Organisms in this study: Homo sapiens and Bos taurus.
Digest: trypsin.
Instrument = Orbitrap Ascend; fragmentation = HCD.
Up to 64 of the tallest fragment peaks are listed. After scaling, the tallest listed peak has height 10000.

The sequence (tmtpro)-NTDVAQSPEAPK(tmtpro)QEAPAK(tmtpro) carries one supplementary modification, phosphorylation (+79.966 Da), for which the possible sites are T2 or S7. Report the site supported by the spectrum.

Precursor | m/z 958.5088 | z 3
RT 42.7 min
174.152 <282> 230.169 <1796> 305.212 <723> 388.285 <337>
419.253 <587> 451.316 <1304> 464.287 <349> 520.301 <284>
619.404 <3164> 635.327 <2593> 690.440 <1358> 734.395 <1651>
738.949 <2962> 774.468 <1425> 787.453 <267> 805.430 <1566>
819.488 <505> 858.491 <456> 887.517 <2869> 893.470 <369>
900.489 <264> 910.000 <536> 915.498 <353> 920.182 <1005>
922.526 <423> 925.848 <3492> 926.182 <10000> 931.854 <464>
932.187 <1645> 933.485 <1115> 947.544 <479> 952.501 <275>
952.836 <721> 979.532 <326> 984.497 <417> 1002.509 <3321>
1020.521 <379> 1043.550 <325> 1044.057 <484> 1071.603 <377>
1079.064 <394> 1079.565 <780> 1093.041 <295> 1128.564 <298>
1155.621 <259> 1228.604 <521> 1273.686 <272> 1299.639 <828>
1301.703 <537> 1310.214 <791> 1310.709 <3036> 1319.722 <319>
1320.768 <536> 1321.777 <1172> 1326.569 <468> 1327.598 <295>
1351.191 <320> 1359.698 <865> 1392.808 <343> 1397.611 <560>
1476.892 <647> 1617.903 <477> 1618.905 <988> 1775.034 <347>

Site assignment: S7 ((tmtpro)-NTDVAQS(ph)PEAPK(tmtpro)QEAPAK(tmtpro)). Compatible with b3 at 635.327, b4 at 734.395 and b5 at 805.430: S7. Not compatible: T2.

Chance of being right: 99%
Interpreted peaks:
926.182 precursor-H3PO4³⁺ isotope
925.848 precursor-H3PO4³⁺
1002.509 b7-H3PO4
619.404 y3
738.949 y8²⁺
887.517 y11²⁺
635.327 b3
734.395 b4
805.430 b5
774.468 y9²⁺
690.440 y4
451.316 y1
933.485 b6
1299.639 b10-H3PO4
1079.565 b15-H3PO4²⁺ isotope
305.212 cleaved tag
952.836 precursor-NH3³⁺
1476.892 y8
419.253 b1
1397.611 b10
1228.604 b9-H3PO4
819.488 y5
1044.057 b14-H3PO4²⁺ isotope
947.544 y6
1326.569 b9
858.491 int(PK(tmtpro)QEA)
1079.064 b15-H3PO4²⁺
1043.550 b14-H3PO4²⁺
520.301 b2
952.501 precursor-H2O³⁺
787.453 int(PK(tmtpro)QE)